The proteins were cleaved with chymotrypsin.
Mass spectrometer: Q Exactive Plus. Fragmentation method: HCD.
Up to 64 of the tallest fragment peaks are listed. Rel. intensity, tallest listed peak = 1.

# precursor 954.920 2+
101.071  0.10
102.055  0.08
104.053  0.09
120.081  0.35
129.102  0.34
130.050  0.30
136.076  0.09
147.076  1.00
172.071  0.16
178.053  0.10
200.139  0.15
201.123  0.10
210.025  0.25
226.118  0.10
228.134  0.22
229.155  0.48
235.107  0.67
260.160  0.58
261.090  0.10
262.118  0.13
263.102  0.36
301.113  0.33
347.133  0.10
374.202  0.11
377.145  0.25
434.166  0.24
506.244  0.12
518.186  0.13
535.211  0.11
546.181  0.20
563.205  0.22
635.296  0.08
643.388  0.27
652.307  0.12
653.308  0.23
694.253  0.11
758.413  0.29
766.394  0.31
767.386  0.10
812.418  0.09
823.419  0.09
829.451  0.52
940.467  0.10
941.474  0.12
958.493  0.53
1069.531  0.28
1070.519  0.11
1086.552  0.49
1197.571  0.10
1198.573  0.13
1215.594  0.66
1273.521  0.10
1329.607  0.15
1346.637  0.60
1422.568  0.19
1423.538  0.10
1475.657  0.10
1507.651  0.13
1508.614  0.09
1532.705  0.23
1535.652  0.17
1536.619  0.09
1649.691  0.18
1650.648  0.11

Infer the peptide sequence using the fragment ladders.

For precursor m/z 954.920 and charge 2+: neutral mass 1907.825 Da.

y ladder, read from the C-terminal end, beginning with water plus a proton (19.018):
y1 147.076: +128.058 = Q
y2 260.160: +113.084 = L/I
y3 374.202: +114.042 = N
y5 643.388: +269.186 = tentatively L/I + R, order unknown
y6 758.413: +115.025 = D
y7 829.451: +71.038 = A
y8 958.493: +129.042 = E
y9 1086.552: +128.059 = Q
y10 1215.594: +129.042 = E
y11 1346.637: +131.043 = M
y 1532.705: +186.068 = tentatively W, or A + D, or E + G, order unknown
Taking the last y ion from MH+ leaves 376.13 = unidentified residues

b ladder as read from the N-terminus, with a proton (1.007) as the base:
b2 263.102: +262.095 = tentatively D + F, or M + M, order unknown
b3 377.145: +114.043 = N
b4 434.166: +57.021 = G
b5 563.205: +129.039 = E
b6 694.253: +131.048 = M
b 1422.568: +728.315 = unidentified residues
b 1535.652: +113.084 = L/I
b 1649.691: +114.039 = N
From the final b ion to the whole peptide (MH+ minus water): 241.13 = tentatively L/I + Q, order unknown

From b 1422.568, y 643.388 and the neutral mass: 156.12 = R

Together the steps give (262.095 Da)NGEMEQEADRLNLQ, with each open stretch written as its mass. L = Leu or Ile.

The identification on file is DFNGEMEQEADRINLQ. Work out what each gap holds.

The gap of 262.095 is DF, calculated 262.095.
Calculated mass 1907.832 Da; observed 1907.825 Da.

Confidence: secure
Assigned peaks: 101.07 [imm. Q], 102.06 [imm. E], 104.05 [imm. M], 120.08 [imm. F], 130.05 [y(1)-17], 147.08 [y(1)], 172.07 [internal-NG], 200.14 [internal-IN-28], 228.13 [internal-IN], 235.11 [a(2)], 260.16 [y(2)], 261.09 [internal-EM], 262.12 [internal-FN], 263.10 [b(2)], 301.11 [internal-NGE], 374.20 [y(3)], 377.15 [b(3)], 434.17 [b(4)], 535.21 [a(5)], 546.18 [b(5)-17], 563.21 [b(5)], 643.39 [y(5)], 694.25 [b(6)], 758.41 [y(6)], 812.42 [y(7)-17], 829.45 [y(7)], 941.47 [y(8)-17], 958.49 [y(8)], 1069.53 [y(9)-17], 1086.55 [y(9)], 1198.57 [y(10)-17], 1215.59 [y(10)], 1329.61 [y(11)-17], 1346.64 [y(11)], 1422.57 [b(12)], 1507.65 [a(13)], 1532.71 [y(13)], 1535.65 [b(13)], 1649.69 [b(14)]